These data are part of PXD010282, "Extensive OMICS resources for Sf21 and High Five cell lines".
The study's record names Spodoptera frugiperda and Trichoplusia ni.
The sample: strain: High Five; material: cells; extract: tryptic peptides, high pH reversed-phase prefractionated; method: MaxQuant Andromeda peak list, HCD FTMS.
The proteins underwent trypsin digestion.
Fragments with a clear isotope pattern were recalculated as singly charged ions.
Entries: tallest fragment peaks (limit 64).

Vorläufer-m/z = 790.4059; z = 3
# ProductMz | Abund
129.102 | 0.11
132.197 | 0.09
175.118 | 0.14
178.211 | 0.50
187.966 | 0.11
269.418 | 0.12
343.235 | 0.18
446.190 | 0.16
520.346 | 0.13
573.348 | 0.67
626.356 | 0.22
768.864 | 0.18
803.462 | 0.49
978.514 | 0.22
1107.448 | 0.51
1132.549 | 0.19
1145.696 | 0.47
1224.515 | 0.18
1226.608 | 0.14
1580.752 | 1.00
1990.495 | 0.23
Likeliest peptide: SPDHDDASGVGSVPPVIIPADPVK
Conf.: 0.60
Also possible: none close
Identified fragments: 129.102 y1-18 | 343.235 y3 | 520.346 internal PPVII | 573.348 y11^2 | 626.356 y6 | 1145.696 y11 | 1224.515 b13